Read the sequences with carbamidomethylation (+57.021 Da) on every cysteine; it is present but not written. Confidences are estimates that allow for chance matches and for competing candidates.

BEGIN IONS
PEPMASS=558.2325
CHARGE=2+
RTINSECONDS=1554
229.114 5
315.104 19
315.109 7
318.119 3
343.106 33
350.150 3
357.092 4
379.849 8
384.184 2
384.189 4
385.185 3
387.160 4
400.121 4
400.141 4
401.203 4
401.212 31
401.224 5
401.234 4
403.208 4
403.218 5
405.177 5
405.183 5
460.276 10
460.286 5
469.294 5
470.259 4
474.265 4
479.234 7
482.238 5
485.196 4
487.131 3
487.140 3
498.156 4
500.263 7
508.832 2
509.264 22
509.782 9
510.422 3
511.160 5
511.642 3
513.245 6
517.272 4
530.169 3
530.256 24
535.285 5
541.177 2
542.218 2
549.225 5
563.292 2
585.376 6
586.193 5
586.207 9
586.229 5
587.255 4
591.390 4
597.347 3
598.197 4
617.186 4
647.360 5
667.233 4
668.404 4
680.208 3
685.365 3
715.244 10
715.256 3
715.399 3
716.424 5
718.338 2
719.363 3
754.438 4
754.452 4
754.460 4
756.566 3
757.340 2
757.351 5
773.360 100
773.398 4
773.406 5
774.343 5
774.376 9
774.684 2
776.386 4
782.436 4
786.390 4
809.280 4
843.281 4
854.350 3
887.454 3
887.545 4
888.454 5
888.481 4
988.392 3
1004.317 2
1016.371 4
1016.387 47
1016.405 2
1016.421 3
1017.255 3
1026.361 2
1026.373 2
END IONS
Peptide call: VY[Phospho]GWEPER
Est. probability: 99%
Runners-up: none found
Molecular formula: C48H67N12O17P | Calculated monoisotopic mass: 1114.4485 Da | Precursor mass error: +1.8 ppm | Matched intensity: 42% | Source protein: Katanin p80 WD40 repeat-containing subunit B1 (KATNB1, Q9BVA0) | Protein's organism: Homo sapiens
Explained peaks:
* 401.212 = y3
* 530.256 = y4
* 773.360 = y6
* 1016.387 = y7
* 343.106 = b2
* 400.121 = b3
* 586.207 = b4
* 715.244 = b5
* 384.189 = y3-NH3
* 315.109 = a2
* 549.225 = prec-H2O^2
* 487.140 = int. Y[Phospho]GW
Likely co-fragmented peptide: VELQELNDR/2 at m/z 558.29, with b4 470.259, y4 517.272, y6 774.376, y7 887.454

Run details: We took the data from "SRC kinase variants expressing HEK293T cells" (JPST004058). Species: Homo sapiens. Conditions of this sample: strain: HEK293T; material: cell lysate; extract: TiO2 phosphopeptide enrichment. Cleavage enzyme: trypsin.